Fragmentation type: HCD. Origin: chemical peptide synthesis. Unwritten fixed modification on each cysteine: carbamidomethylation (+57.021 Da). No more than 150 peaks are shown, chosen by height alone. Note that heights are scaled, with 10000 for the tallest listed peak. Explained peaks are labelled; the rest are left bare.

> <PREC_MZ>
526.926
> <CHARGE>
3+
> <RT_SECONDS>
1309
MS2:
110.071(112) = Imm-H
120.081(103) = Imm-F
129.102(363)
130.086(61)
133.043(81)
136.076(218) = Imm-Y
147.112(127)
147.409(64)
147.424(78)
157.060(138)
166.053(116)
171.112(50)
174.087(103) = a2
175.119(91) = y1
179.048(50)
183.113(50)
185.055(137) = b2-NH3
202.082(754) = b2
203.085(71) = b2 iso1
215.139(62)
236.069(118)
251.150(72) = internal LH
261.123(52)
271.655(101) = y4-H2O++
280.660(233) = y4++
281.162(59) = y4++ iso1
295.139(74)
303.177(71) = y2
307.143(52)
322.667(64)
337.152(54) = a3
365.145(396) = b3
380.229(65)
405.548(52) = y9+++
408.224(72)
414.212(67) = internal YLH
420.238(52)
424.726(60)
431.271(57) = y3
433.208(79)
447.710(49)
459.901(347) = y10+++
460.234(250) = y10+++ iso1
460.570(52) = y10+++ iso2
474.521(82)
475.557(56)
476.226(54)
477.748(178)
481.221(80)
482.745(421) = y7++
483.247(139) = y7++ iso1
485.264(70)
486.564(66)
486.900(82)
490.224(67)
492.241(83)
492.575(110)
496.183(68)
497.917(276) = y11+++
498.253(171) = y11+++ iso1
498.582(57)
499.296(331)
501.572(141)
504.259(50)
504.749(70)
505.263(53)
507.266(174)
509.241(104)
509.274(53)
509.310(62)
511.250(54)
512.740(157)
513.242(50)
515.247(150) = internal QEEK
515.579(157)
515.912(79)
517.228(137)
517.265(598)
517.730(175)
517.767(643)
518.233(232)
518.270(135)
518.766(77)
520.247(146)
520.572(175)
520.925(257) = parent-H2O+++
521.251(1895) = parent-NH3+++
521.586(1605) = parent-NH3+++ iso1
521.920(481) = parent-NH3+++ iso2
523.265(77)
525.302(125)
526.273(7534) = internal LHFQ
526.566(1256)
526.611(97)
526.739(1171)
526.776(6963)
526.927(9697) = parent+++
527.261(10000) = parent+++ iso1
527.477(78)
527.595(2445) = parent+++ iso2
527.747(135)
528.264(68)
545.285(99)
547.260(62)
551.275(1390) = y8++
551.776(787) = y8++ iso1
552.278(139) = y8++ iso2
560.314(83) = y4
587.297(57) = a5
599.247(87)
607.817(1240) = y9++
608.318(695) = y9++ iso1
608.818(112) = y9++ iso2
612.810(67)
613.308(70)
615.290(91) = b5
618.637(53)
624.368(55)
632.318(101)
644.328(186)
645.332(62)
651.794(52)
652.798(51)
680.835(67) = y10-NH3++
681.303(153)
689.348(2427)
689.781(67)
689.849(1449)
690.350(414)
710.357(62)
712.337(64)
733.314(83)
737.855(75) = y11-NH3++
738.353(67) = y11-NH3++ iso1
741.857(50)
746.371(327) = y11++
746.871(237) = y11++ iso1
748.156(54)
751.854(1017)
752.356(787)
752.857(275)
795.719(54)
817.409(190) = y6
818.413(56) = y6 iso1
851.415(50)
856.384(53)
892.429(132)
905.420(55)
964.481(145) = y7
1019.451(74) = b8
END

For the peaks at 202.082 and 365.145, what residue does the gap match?
With a residue mass of 163.063, tyrosine (Y) matches the gap of 163.063.

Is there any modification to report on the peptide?
No modification to report.

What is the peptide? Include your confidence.
1. SNYLHFQEEKQR - 99%